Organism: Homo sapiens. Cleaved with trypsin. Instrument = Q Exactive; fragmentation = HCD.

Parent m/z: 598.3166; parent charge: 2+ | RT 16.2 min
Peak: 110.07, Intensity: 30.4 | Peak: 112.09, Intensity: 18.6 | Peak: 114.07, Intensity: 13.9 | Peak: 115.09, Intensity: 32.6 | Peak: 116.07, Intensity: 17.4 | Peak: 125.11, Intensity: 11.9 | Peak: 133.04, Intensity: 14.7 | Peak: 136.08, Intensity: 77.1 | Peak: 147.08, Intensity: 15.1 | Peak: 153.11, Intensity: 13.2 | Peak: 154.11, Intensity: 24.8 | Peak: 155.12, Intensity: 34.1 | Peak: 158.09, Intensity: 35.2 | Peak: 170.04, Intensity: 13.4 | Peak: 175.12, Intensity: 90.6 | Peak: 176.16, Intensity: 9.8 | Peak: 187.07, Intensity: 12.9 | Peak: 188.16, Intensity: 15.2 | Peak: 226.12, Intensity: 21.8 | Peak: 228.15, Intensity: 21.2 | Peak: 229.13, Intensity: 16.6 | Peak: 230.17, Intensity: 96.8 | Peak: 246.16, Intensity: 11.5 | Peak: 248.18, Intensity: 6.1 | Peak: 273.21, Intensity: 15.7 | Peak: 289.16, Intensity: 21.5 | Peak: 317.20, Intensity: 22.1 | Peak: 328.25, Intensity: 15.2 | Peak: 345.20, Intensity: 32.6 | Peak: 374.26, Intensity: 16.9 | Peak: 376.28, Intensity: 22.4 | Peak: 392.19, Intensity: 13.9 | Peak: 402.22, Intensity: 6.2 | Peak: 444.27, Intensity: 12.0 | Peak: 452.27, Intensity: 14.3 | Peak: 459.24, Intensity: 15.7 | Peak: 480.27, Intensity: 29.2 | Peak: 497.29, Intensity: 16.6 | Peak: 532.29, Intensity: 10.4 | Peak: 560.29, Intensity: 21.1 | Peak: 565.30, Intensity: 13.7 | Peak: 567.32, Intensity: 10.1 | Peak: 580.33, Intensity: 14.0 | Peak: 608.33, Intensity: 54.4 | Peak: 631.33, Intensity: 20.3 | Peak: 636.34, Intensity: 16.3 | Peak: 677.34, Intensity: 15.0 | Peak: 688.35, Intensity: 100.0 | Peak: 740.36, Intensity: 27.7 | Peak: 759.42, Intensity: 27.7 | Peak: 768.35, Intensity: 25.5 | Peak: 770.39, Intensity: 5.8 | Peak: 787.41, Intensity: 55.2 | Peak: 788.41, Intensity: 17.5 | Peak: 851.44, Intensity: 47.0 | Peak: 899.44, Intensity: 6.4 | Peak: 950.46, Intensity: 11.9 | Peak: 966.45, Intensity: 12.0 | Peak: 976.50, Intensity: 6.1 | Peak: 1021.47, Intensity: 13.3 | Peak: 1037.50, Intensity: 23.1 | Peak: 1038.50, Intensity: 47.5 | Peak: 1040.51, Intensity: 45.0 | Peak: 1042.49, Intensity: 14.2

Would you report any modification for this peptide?
Yes, the following: a TMT 6/10/11-plex tag on the N-terminus.

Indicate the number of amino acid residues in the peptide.
Residues: 9.

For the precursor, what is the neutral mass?
Using (m/z − 1.00728) × 2, the mass is 1194.619 Da.

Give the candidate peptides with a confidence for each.
* [+229.1629]-DNTAGVYAR | 0.99

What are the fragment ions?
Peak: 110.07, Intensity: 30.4 n/a | Peak: 112.09, Intensity: 18.6 immonium R-17 | Peak: 114.07, Intensity: 13.9 n/a | Peak: 115.09, Intensity: 32.6 n/a | Peak: 116.07, Intensity: 17.4 n/a | Peak: 125.11, Intensity: 11.9 n/a | Peak: 133.04, Intensity: 14.7 n/a | Peak: 136.08, Intensity: 77.1 immonium Y | Peak: 147.08, Intensity: 15.1 n/a | Peak: 153.11, Intensity: 13.2 n/a | Peak: 154.11, Intensity: 24.8 n/a | Peak: 155.12, Intensity: 34.1 n/a | Peak: 158.09, Intensity: 35.2 y1-17 | Peak: 170.04, Intensity: 13.4 n/a | Peak: 175.12, Intensity: 90.6 y1 | Peak: 176.16, Intensity: 9.8 n/a | Peak: 187.07, Intensity: 12.9 n/a | Peak: 188.16, Intensity: 15.2 n/a | Peak: 226.12, Intensity: 21.8 n/a | Peak: 228.15, Intensity: 21.2 n/a | Peak: 229.13, Intensity: 16.6 y2-17 | Peak: 230.17, Intensity: 96.8 whole tag | Peak: 246.16, Intensity: 11.5 y2 | Peak: 248.18, Intensity: 6.1 n/a | Peak: 273.21, Intensity: 15.7 n/a | Peak: 289.16, Intensity: 21.5 n/a | Peak: 317.20, Intensity: 22.1 a1 | Peak: 328.25, Intensity: 15.2 n/a | Peak: 345.20, Intensity: 32.6 b1 | Peak: 374.26, Intensity: 16.9 n/a | Peak: 376.28, Intensity: 22.4 n/a | Peak: 392.19, Intensity: 13.9 y3-17 | Peak: 402.22, Intensity: 6.2 n/a | Peak: 444.27, Intensity: 12.0 n/a | Peak: 452.27, Intensity: 14.3 n/a | Peak: 459.24, Intensity: 15.7 b2 | Peak: 480.27, Intensity: 29.2 n/a | Peak: 497.29, Intensity: 16.6 n/a | Peak: 532.29, Intensity: 10.4 a3 | Peak: 560.29, Intensity: 21.1 b3 | Peak: 565.30, Intensity: 13.7 y5 | Peak: 567.32, Intensity: 10.1 n/a | Peak: 580.33, Intensity: 14.0 n/a | Peak: 608.33, Intensity: 54.4 n/a | Peak: 631.33, Intensity: 20.3 b4 | Peak: 636.34, Intensity: 16.3 y6 | Peak: 677.34, Intensity: 15.0 n/a | Peak: 688.35, Intensity: 100.0 b5 | Peak: 740.36, Intensity: 27.7 n/a | Peak: 759.42, Intensity: 27.7 a6 | Peak: 768.35, Intensity: 25.5 n/a | Peak: 770.39, Intensity: 5.8 b6-17 | Peak: 787.41, Intensity: 55.2 b6 | Peak: 788.41, Intensity: 17.5 n/a | Peak: 851.44, Intensity: 47.0 y8 | Peak: 899.44, Intensity: 6.4 n/a | Peak: 950.46, Intensity: 11.9 n/a | Peak: 966.45, Intensity: 12.0 n/a | Peak: 976.50, Intensity: 6.1 n/a | Peak: 1021.47, Intensity: 13.3 n/a | Peak: 1037.50, Intensity: 23.1 n/a | Peak: 1038.50, Intensity: 47.5 n/a | Peak: 1040.51, Intensity: 45.0 n/a | Peak: 1042.49, Intensity: 14.2 n/a